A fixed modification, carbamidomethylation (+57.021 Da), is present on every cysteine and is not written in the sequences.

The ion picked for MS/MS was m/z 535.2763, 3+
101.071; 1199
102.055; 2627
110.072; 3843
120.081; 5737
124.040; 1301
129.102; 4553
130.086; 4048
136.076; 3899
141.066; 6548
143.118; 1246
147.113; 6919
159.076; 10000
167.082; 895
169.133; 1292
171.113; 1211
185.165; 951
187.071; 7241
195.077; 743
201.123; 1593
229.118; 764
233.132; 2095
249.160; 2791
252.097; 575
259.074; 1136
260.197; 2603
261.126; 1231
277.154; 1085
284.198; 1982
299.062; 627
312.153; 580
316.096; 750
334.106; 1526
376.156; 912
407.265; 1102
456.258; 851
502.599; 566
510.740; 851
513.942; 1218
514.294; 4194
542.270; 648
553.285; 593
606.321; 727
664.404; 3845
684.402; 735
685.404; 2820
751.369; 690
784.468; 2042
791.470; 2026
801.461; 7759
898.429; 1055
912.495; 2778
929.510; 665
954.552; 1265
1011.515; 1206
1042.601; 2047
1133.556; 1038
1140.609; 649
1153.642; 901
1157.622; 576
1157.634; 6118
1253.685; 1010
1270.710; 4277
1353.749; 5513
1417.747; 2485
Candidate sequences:
  GEM(ox)LDLQHGSLFLK 99%
PTMs: oxidation on M3 | Formula: C71H114N18O22S | Precursor error: -0.3 ppm | Matched intensity: 67% | Cleavages seen: 9 of 13 | Protein: L-lactate dehydrogenase B-A chain (ldhba, Q9PVK4) | Protein's organism: Danio rerio | Neutral mass: 1602.807 Da | Stretches of unproven order: G1-E2, L6-Q7, G9-L11
Explained peaks:
101.071; 1199 <Q immonium>
102.055; 2627 <E immonium>
110.072; 3843 <H immonium>
120.081; 5737 <F immonium>
124.040; 1301 <?>
129.102; 4553 <y1-H2O>
130.086; 4048 <y1-NH3>
136.076; 3899 <?>
141.066; 6548 <?>
143.118; 1246 <?>
147.113; 6919 <y1>
159.076; 10000 <a2>
167.082; 895 <?>
169.133; 1292 <?>
171.113; 1211 <?>
185.165; 951 <?>
187.071; 7241 <b2>
195.077; 743 <?>
201.123; 1593 <internal SL>
229.118; 764 <internal LD>
233.132; 2095 <internal M(ox)L-CO>
249.160; 2791 <?>
252.097; 575 <?>
259.074; 1136 <?>
260.197; 2603 <y2>
261.126; 1231 <internal M(ox)L>
277.154; 1085 <?>
284.198; 1982 <?>
299.062; 627 <?>
312.153; 580 <?>
316.096; 750 <b3-H2O>
334.106; 1526 <b3>
376.156; 912 <internal M(ox)LD>
407.265; 1102 <y3>
456.258; 851 <y8-H2O++>
502.599; 566 <?>
510.740; 851 <?>
513.942; 1218 <p-CH4SO+++>
514.294; 4194 <?>
542.270; 648 <?>
553.285; 593 <?>
606.321; 727 <?>
664.404; 3845 <y6>
684.402; 735 <?>
685.404; 2820 <?>
751.369; 690 <?>
784.468; 2042 <?>
791.470; 2026 <?>
801.461; 7759 <y7>
898.429; 1055 <?>
912.495; 2778 <y8-NH3>
929.510; 665 <?>
954.552; 1265 <?>
1011.515; 1206 <?>
1042.601; 2047 <y9>
1133.556; 1038 <b11-CH4SO>
1140.609; 649 <y10-NH3>
1153.642; 901 <?>
1157.622; 576 <?>
1157.634; 6118 <y10>
1253.685; 1010 <y11-NH3>
1270.710; 4277 <y11>
1353.749; 5513 <y12-CH4SO>
1417.747; 2485 <y12>

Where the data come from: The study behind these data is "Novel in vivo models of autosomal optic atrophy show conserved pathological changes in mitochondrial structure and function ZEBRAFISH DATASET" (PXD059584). Sample origin: Danio rerio. The digest was prepared with trypsin. Note that the instrument was Q Exactive. These are deconvoluted peaks, so an ion of higher charge, the precursor included, can appear at its 1+ m/z.